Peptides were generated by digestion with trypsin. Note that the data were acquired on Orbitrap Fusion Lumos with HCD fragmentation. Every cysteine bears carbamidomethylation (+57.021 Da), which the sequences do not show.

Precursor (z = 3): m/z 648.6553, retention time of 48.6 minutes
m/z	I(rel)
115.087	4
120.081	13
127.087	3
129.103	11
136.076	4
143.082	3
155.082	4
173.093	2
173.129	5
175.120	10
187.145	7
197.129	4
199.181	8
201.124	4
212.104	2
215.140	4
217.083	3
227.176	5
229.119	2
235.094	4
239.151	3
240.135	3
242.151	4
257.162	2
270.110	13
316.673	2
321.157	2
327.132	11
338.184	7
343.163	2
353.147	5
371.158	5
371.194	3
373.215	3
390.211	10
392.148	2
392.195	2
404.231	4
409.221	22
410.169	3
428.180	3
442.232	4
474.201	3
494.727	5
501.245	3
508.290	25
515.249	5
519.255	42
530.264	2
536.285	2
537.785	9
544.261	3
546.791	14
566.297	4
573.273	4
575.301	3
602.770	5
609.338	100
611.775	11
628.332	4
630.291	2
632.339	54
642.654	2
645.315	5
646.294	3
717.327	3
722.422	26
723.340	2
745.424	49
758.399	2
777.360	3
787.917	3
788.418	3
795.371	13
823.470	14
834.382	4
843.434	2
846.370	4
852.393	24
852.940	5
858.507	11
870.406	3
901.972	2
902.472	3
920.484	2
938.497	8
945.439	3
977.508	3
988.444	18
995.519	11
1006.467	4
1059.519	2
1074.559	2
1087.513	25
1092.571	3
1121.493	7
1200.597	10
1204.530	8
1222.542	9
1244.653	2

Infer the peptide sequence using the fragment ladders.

The neutral mass calculated from the precursor m/z 648.6553 and charge 3+ is 1942.944 Da.

y series, read from the C-terminus, beginning at water plus a proton (19.018):
y1 175.120: +156.102 = R
y2 338.184: +163.064 = Y
y3 409.221: +71.037 = A
y4 508.290: +99.069 = V
y5 609.338: +101.048 = T
y6 722.422: +113.084 = L/I
y7 823.470: +101.048 = T
y8 938.497: +115.027 = D
y9 995.519: +57.022 = G
y10 1092.571: +97.052 = P
Gap between the last y ion and the whole peptide (MH+): 851.38 = residues not identified by this step

b ions: N-terminus first, starting mass one proton (1.007):
b2 257.162: +256.155 = a gap consistent with K + Q
b3 404.231: +147.069 = F
b4 519.255: +115.024 = D
b6 795.371: +276.116 = a gap consistent with E + F
b7 852.393: +57.022 = G
b9 1006.467: +154.074 = a gap consistent with G + P
b10 1121.493: +115.026 = D
b11 1222.542: +101.049 = T

These singly charged ions give only part of the sequence: {256.155}FD{276.116}GPGDTLTVAYR. Leu and Ile weigh the same, so both are written L.

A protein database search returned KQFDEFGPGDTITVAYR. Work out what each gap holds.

The gap of 256.155 is KQ, calculated 256.154.
The gap of 276.116 is EF, calculated 276.111.
The whole peptide comes to 1942.942 Da, against 1942.944 measured.

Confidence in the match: high, 99%
Annotated peaks: immonium F (120.08) | internal GP-28 (127.09) | immonium Y (136.08) | internal GP (155.08) | internal TV-28 (173.13) | y1 (175.12) | internal TI-28 (187.15) | internal TI-18 (197.13) | internal TV (201.12) | internal GPG (212.10) | internal TI (215.14) | internal DT (217.08) | b2-18 (239.15) | b2-17 (240.14) | b2 (257.16) | internal PGD (270.11) | y2-17 (321.16) | internal GPGD (327.13) | y2 (338.18) | internal PGDT (371.16) | internal FDE (392.15) | y3-17 (392.20) | b3 (404.23) | y3 (409.22) | b9-18^2+ (494.73) | b4-18 (501.25) | y4 (508.29) | b4 (519.26) | y10-18^2+ (537.79) | y10^2+ (546.79) | y11-18^2+ (566.30) | y11^2+ (575.30) | b11-18^2+ (602.77) | y5 (609.34) | b11^2+ (611.78) | b5-18 (630.29) | precursor-18^3+ (642.65) | y6 (722.42) | b6-18 (777.36) | b6 (795.37) | y7 (823.47) | b7-18 (834.38) | b7 (852.39) | y8-18 (920.48) | y8 (938.50) | y9-18 (977.51) | y9 (995.52) | b9 (1006.47) | y10-18 (1074.56) | y10 (1092.57) | b10 (1121.49) | b11-18 (1204.53) | b11 (1222.54)
Another precursor seems to contribute: AAVEAMKDGDVILLENTR (3+, m/z 649.01): b2 (143.08) | b3 (242.15) | b4 (371.19) | y3 (390.21) | b5 (442.23) | b6 (573.27) | y5 (632.34) | y6 (745.42) | y7 (858.51) | b10 (988.44) | b11 (1087.51) | b12 (1200.60) | y11 (1244.65)